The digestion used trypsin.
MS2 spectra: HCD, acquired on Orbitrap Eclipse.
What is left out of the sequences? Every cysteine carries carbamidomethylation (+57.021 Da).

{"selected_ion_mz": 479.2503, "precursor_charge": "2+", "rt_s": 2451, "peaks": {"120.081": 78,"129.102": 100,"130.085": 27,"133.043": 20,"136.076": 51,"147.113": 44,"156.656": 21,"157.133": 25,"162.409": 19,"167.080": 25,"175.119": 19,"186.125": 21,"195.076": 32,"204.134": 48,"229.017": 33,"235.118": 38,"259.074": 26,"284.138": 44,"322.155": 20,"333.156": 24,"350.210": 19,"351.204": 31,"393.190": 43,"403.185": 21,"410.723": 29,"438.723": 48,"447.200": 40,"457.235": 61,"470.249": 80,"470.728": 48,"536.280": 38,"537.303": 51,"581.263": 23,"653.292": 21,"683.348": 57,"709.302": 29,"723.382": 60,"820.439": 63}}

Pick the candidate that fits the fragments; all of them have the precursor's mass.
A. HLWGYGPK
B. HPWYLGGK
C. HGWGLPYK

Candidate B.

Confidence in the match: confident
Matched peaks:
- 129.102: y1-H2O
- 130.085: y1-NH3
- 136.076: Y immonium
- 147.113: y1
- 186.125: y2-H2O
- 204.134: y2
- 235.118: b2
- 403.185: b3-H2O
- 410.723: y7++
- 447.200: internal PWY
- 470.249: precursor-H2O++
- 537.303: y5
- 723.382: y6
- 820.439: y7